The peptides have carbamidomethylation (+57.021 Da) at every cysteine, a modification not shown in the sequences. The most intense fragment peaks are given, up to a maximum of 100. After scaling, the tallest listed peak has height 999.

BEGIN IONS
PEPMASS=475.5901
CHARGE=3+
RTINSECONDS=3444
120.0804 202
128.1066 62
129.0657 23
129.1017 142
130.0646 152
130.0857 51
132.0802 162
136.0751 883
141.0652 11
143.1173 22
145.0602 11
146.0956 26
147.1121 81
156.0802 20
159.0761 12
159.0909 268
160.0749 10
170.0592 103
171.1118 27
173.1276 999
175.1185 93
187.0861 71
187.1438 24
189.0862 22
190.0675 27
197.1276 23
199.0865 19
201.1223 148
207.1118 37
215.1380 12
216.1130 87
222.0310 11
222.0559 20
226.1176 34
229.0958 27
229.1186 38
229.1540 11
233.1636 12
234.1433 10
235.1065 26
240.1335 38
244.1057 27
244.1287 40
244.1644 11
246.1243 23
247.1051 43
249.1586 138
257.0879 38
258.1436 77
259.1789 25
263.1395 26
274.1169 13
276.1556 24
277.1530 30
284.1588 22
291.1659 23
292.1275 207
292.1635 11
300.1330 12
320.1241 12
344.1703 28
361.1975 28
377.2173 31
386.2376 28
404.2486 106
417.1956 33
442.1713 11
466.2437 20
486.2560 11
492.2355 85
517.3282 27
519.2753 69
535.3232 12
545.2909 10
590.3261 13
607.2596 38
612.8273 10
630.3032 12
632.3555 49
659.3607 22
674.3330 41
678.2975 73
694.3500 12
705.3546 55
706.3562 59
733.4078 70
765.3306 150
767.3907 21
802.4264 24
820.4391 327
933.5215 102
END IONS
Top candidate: SLGAYISTLDKEK, very strong
Elemental formula: C63H105N15O22
Calculated monoisotopic mass: 1423.7559 Da
Backbone bonds with an ion: 10 of 12
Protein: Pyridoxal-dependent decarboxylase domain-containing protein 1 (Pdxdc1, Q99K01)
Protein's organism: Mus musculus
Neutral mass: 1423.748 Da
Termini: one end was not made by the enzyme
Peak labels: 147.1121 is y1+; 276.1556 is y2+; 404.2486 is y3+; 519.2753 is y4+; 632.3555 is y5+; 733.4078 is y6+; 820.4391 is y7+; 933.5215 is y8+; 612.8273 is y11++; 201.1223 is b2+; 258.1436 is b3+; 129.1017 is y1-H2O+; 130.0857 is y1-NH3+; 386.2376 is y3-H2O+; 802.4264 is y7-H2O+; 240.1335 is b3-H2O+; 173.1276 is a2+; 129.0657 is internal GA; 143.1173 is internal LG-CO; 171.1118 is internal LG; 187.1438 is internal TL-CO; 189.0862 is internal ST; 197.1276 is internal TL-H2O; 207.1118 is internal AY-CO; 215.1380 is internal TL; 229.1186 is internal LD; 235.1065 is internal AY; 244.1287 is internal DK; 249.1586 is internal YI-CO; 277.1530 is internal YI; 292.1275 is internal GAY; 417.1956 is internal STLD; 486.2560 is internal LDKE; 136.0751 is imm Y

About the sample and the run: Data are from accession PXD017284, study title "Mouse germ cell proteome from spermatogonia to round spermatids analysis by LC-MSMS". Derived from Mus musculus. Recorded for this sample: material: male germ cells; fraction: fraction 3. Proteins were cut into peptides with trypsin. How were the spectra acquired? On Q Exactive HF, using HCD.